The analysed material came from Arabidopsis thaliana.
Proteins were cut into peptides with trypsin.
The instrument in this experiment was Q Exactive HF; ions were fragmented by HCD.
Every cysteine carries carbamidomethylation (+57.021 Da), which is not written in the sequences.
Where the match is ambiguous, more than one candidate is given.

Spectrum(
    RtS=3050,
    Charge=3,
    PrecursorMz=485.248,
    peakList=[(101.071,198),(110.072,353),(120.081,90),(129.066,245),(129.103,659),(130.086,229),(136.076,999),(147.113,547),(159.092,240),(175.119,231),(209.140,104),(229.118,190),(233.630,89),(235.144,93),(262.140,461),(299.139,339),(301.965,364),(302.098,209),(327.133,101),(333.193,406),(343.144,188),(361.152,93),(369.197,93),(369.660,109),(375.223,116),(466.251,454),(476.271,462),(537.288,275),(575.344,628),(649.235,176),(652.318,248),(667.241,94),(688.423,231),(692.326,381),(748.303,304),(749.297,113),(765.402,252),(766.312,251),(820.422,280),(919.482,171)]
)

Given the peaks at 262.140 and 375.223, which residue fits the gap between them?
Gap: 113.083 | Match: leucine or isoleucine (L/I) | Residue mass: 113.084

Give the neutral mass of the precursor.
First m/z − 1.00728, then × 3: 1452.722 Da.

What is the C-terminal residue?
K, that is, lysine.

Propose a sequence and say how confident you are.
EGNHDNVIVTIDK, very high, 99%

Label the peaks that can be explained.
110.072 imm H, 129.103 y1-H2O, 130.086 y1-NH3, 147.113 y1, 262.140 y2, 375.223 y3, 476.271 y4, 575.344 y5, 649.235 b6-H2O, 667.241 b6, 688.423 y6, 748.303 b7-H2O, 766.312 b7
Probably mixed in: YYCTVIDAPGHR, charge 3, m/z 484.56; its peaks: 175.119 y1, 327.133 b2, 369.197 y3, 466.251 y4, 537.288 y5, 652.318 y6, 765.402 y7